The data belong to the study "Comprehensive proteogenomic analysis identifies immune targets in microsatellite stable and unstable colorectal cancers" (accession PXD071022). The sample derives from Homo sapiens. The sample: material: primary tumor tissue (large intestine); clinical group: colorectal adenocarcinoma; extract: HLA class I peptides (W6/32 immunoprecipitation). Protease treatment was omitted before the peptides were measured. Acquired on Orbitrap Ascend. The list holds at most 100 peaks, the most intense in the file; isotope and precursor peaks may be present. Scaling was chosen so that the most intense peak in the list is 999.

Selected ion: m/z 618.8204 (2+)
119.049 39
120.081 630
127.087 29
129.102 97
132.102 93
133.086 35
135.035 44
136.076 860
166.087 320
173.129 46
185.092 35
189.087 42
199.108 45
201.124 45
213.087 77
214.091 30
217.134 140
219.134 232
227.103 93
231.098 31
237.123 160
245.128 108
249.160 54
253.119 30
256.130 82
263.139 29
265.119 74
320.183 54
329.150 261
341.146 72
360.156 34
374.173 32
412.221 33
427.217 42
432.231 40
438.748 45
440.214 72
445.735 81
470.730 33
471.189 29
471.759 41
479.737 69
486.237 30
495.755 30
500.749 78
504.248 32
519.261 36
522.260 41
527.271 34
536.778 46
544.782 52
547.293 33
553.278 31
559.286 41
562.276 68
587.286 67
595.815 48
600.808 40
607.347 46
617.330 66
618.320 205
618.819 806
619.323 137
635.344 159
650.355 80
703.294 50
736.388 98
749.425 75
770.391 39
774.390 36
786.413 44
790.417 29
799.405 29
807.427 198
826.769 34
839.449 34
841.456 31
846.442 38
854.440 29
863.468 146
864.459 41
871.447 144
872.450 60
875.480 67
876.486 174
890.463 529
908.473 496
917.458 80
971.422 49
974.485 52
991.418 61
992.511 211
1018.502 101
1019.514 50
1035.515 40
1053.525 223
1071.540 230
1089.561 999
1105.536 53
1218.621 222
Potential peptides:
1. FPENVKAMTSL [very strong]
Calculated monoisotopic mass: 1235.6220 Da; Matched intensity: 43%; Bond coverage: 10 of 10; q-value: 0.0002; Protein match: Protein flightless-1 homolog (FLII, Q13045); Position in protein: 25-35; Taxon: Homo sapiens; Measured neutral mass: 1235.626 Da; Order taken from the database: none
Fragment ions: {"120.081": "imm(F)", "132.102": "y1", "201.124": "y2-18", "217.134": "a2", "219.134": "y2", "245.128": "b2", "320.183": "y3", "341.146": "PEN internal", "374.173": "b3", "432.231": "y8^2", "440.214": "PENV internal", "471.189": "b4-17", "500.749": "b9-18^2", "504.248": "y5-18", "522.260": "y5", "536.778": "y10-17^2", "553.278": "b10^2", "559.286": "a5", "587.286": "b5", "618.819": "parent^2", "619.323": "parent^2 13C", "650.355": "y6", "749.425": "y7", "786.413": "b7", "846.442": "y8-17", "863.468": "y8", "917.458": "b8", "992.511": "y9", "1018.502": "b9", "1019.514": "b9 13C", "1071.540": "y10-18", "1089.561": "y10", "1105.536": "b10"}